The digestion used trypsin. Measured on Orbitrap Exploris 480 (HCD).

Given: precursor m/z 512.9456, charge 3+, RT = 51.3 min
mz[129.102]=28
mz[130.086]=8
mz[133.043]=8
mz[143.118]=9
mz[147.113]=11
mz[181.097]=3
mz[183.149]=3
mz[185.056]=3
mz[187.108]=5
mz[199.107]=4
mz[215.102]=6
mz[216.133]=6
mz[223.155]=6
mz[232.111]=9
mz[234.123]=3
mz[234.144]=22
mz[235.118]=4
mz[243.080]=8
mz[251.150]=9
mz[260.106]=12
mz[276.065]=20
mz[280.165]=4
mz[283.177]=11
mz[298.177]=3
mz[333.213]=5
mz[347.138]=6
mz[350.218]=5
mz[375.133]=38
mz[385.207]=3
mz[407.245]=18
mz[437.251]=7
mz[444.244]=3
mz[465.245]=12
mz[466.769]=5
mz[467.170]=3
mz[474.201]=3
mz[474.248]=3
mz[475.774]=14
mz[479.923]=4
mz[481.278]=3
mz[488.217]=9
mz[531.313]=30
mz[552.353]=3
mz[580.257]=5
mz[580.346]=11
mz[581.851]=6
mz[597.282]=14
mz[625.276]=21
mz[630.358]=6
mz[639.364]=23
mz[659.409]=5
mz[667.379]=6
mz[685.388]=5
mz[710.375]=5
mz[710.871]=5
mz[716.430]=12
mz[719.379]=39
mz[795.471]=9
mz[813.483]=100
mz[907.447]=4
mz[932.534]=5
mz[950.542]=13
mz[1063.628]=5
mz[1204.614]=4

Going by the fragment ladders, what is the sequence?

The neutral mass is 1535.815 Da for the 3+ precursor at m/z 512.9456.

y-ion series, C-terminus onward, starting at 19.018 (water plus a proton):
y1 147.113: +128.095 = K
y2 234.144: +87.031 = S
y3 333.213: +99.069 = V
y5 531.313: +198.100 = possibly P + T
y6 659.409: +128.096 = K
y7 716.430: +57.021 = G
y8 813.483: +97.053 = P
y9 950.542: +137.059 = H
y10 1063.628: +113.086 = L/I
Step from the last y ion to MH+: 473.19 = a gap of unknown composition

b ions: N-terminus first, starting mass one proton (1.007):
b2 260.106: +259.099 = possibly C(+57.02) + V, or M + Q
b3 375.133: +115.027 = D
b4 474.201: +99.068 = V
b? 1204.614: +730.413 = a gap of unknown composition
End of the b ladder to MH+ - H2O: 314.20 = a gap of unknown composition

So far the sequence reads <gap 259.099>DVLHPGK<gap 198.100>VSK, with masses in place of the unread parts. Any L could be I.

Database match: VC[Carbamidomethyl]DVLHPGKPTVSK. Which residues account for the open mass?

259.099 = VC[Carbamidomethyl] (calculated 259.099)
198.100 = PT (calculated 198.100)
Calculated mass 1535.813 Da; observed 1535.815 Da.

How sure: very high, 99%
Ions assigned: 129.10: y1-H2O | 130.09: y1-NH3 | 133.04: C(cam) immonium | 147.11: y1 | 181.10: int(PT-H2O) | 187.11: int(VS) | 199.11: int(PT) | 215.10: int(DV) | 216.13: y2-H2O | 223.16: int(LH-CO) | 232.11: a2 | 234.14: y2 | 235.12: int(HP) | 251.15: int(LH) | 260.11: b2 | 276.07: int(C[Carbamidomethyl]D) | 280.17: int(PTV-H2O) | 283.18: int(PGK) | 298.18: int(PTV) | 333.21: y3 | 347.14: a3 | 350.22: int(VLH) | 375.13: b3 | 385.21: int(PTVS) | 407.25: y8 2+ | 465.25: int(DVLH) | 466.77: y9-H2O 2+ | 474.20: b4 | 475.77: y9 2+ | 479.92: y13 3+ | 481.28: int(PGKPT) | 488.22: int(C[Carbamidomethyl]DVL) | 531.31: y5 | 580.35: int(PGKPTV) | 581.85: y11 2+ | 630.36: y12-H2O 2+ | 639.36: y12 2+ | 659.41: y6 | 710.38: y13-H2O 2+ | 710.87: y13-NH3 2+ | 716.43: y7 | 719.38: y13 2+ | 795.47: y8-H2O | 813.48: y8 | 932.53: y9-H2O | 950.54: y9 | 1063.63: y10 | 1204.61: b11